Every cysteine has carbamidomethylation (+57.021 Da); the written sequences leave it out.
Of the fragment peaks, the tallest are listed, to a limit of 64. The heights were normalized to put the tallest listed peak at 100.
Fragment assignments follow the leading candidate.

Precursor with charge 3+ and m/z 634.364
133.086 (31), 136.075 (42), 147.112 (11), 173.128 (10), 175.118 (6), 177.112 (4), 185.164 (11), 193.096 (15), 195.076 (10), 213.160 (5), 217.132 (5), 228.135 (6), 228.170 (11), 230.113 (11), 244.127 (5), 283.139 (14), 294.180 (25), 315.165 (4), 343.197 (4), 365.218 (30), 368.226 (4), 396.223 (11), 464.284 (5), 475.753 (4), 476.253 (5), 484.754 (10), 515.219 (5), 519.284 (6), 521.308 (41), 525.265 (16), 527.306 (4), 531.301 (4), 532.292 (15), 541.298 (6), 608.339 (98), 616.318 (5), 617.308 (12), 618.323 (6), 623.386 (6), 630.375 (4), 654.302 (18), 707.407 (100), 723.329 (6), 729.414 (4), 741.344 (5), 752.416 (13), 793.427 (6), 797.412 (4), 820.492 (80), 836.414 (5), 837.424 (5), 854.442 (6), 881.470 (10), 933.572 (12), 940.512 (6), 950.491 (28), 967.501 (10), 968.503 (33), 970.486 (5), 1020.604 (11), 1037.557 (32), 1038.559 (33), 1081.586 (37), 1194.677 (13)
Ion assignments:
y1: 147.112
y2: 294.180
y3: 365.218
y4: 464.284
y5: 521.308
y6: 608.339
y7: 707.407
y8: 820.492
y9: 933.572
y10: 1020.604
b2: 228.170
b7: 623.386
b9: 881.470
b10: 968.503
b10²⁺: 484.754
b11: 1081.586
b11²⁺: 541.298
b12: 1194.677
b10-H2O: 950.491
b10-H2O²⁺: 475.753
b11-H2O²⁺: 532.292
a10: 940.512
internal LV-CO: 185.164
internal LV: 213.160
internal GVA: 228.135
internal VSG: 244.127
internal PGGA: 283.139
internal SGVA: 315.165
internal VSGV: 343.197
internal PGGAL: 396.223
internal PGGALE: 525.265
b10-H2O²⁺ isotope: 476.253
Suggested sequence: KVPGGALEESLLVSGVAFK, probability 99%
Mods: none
Matched intensity: 67%
Bonds covered: 12 of 18
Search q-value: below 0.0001
Protein match: T-complex protein 1 subunit eta (NEZAVI_LOCUS1167, A0A9P0DZX5)
Protein positions: 198-216
Taxon: Nezara viridula
Observed mass: 1900.070 Da

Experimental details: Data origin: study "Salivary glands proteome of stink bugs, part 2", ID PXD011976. The sample analysed here came from Nezara viridula. Conditions of this sample: material: salivary glands; sex and stage: mature female; extract: soluble protein extract, trypsin digest. The enzyme used for digestion was trypsin. Instrument | Q Exactive Plus.